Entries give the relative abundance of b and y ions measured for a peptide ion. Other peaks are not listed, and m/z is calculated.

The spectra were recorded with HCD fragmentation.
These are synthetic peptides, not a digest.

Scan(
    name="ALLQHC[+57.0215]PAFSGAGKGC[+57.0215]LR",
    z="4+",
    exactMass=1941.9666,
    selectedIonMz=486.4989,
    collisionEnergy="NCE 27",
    Mz=np.array([175.119,185.128,298.213,345.689,351.515,362.184,381.208,407.545,409.719,410.710,446.229,453.235,460.889,505.255,506.575,526.769,549.261,562.287,586.956,610.814,624.650,633.350,690.372,690.829,723.361,759.359,818.430,891.451,905.462,1220.620]),
    RelativeIntensity=np.array([0.01,0.16,0.03,0.04,0.01,0.02,0.03,0.03,0.13,0.02,0.03,0.29,0.02,0.09,0.29,0.29,0.07,0.07,1.00,0.25,0.14,0.02,0.05,0.15,0.05,0.21,0.02,0.03,0.02,0.02]),
    assignment=["y1","b2","b3","y6^2+","y10^3+","b6^2+","y7^2+","y12^3+","y8^2+","b7^2+","b8^2+","y9^2+","y13^3+","y4","y14^3+","y10^2+","y15^3+","y11^2+","y16^3+","y12^2+","y17^3+","y5","y6","y13^2+","b6","y14^2+","y8","b8","y9","y12"]
)

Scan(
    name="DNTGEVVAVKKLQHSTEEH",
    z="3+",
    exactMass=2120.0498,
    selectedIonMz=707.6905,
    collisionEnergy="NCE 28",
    Mz=np.array([156.077,230.077,285.119,331.125,388.146,414.162,434.183,490.725,515.210,517.189,554.773,602.242,616.257,618.820,627.856,668.354,703.873,715.326,739.301,753.407,760.415,786.363,802.941,803.931,867.463,895.973,918.976,946.497,980.443,983.497,1108.538,1236.633,1335.702,1406.739]),
    RelativeIntensity=np.array([0.68,0.83,0.37,0.27,0.06,0.05,0.02,0.03,0.08,0.19,0.08,0.19,0.10,0.25,0.01,0.21,0.79,0.03,0.22,0.97,0.02,0.01,0.71,0.10,0.25,1.00,0.04,0.59,0.11,0.10,0.11,0.07,0.02,0.03]),
    assignment=["y1","b2","y2","b3","b4","y3","y7^2+","y8^2+","y4","b5","y9^2+","y5","b6","y10^2+","b12^2+","y11^2+","y12^2+","b7","y6","y13^2+","b14^2+","b8","y14^2+","b15^2+","y15^2+","y16^2+","b17^2+","y17^2+","y8","b18^2+","y9","y10","y11","y12"]
)

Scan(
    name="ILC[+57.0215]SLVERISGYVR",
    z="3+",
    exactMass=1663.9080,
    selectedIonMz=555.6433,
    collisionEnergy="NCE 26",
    Mz=np.array([227.175,387.206,474.238,490.270,539.804,581.304,596.346,639.862,719.877,776.419]),
    RelativeIntensity=np.array([0.10,0.03,0.01,0.02,0.07,0.01,0.04,0.23,1.00,0.26]),
    assignment=["b2","b3","b4","y8^2+","y9^2+","y5","y10^2+","y11^2+","y12^2+","y13^2+"]
)

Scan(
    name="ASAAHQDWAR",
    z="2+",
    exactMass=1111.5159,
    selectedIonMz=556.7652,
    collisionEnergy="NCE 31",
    Mz=np.array([159.076,175.119,230.114,246.156,301.151,406.694,432.235,438.210,442.212,477.731,521.247,547.262,566.268,675.321,681.295,812.380,883.417,938.411,954.454]),
    RelativeIntensity=np.array([0.11,0.26,0.22,0.04,0.11,1.00,0.45,0.24,0.46,0.46,0.52,0.37,0.11,0.82,0.18,0.85,0.28,0.04,0.14]),
    assignment=["b2","y1","b3","y2","b4","y6^2+","y3","b5","y7^2+","y8^2+","y9^2+","y4","b6","y5","b7","y6","y7","b9","y8"]
)

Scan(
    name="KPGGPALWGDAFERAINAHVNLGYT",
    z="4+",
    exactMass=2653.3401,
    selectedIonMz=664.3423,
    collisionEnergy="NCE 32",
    Mz=np.array([120.066,226.155,283.129,340.198,404.229,432.740,508.288,621.372,663.674,664.857,696.697,729.378,734.712,741.878,772.406,777.397,791.413,803.405,807.451,833.939,845.768,890.960,924.455,926.479,979.500,995.008,1044.542,1186.617]),
    RelativeIntensity=np.array([1.00,0.09,0.13,0.04,0.03,0.01,0.13,0.31,0.33,0.09,0.16,0.09,0.67,0.03,0.28,0.03,0.96,0.06,0.04,0.06,0.04,0.10,0.04,0.37,0.09,0.12,0.04,0.01]),
    assignment=["y1","b2","y2","b4","b8^2+","b9^2+","b6","b7","b19^3+","y12^2+","b20^3+","y13^2+","b21^3+","b14^2+","b22^3+","b15^2+","b23^3+","y7","b8","b16^2+","b24^3+","b17^2+","y17^2+","b18^2+","b10","b19^2+","b20^2+","b23^2+"]
)

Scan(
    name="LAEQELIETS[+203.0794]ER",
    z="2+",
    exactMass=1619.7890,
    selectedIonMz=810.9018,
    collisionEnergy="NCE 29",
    Mz=np.array([175.119,185.128,304.162,314.171,442.230,571.272,594.273,684.356,695.321,797.440,824.363,926.483,937.447,1027.531,1050.531,1179.574,1307.633,1436.675]),
    RelativeIntensity=np.array([0.17,0.67,0.10,0.31,0.30,0.56,0.22,0.47,0.49,0.17,0.98,0.09,1.00,0.02,0.79,0.54,0.23,0.09]),
    assignment=["y1","b2","y2","b3","b4","b5","y3","b6","y4","b7","y5","b8","y6","b9","y7","y8","y9","y10"]
)

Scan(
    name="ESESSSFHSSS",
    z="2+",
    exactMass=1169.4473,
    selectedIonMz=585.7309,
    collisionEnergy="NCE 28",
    Mz=np.array([217.082,564.241,651.273,738.305,954.380]),
    RelativeIntensity=np.array([0.92,0.18,0.25,0.75,1.00]),
    assignment=["b2","y5","y6","y7","y9"]
)

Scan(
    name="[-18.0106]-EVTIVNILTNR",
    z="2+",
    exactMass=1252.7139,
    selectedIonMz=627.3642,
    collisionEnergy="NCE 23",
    Mz=np.array([175.119,289.162,312.155,390.210,425.239,471.790,503.294,522.314,524.308,616.378,638.351,730.421,751.435,829.489]),
    RelativeIntensity=np.array([0.08,0.08,0.19,0.39,0.60,0.09,0.72,0.13,0.42,0.25,0.20,1.00,0.42,0.96]),
    assignment=["y1","y2","b3","y3","b4","y8^2+","y4","y9^2+","b5","y5","b6","y6","b7","y7"]
)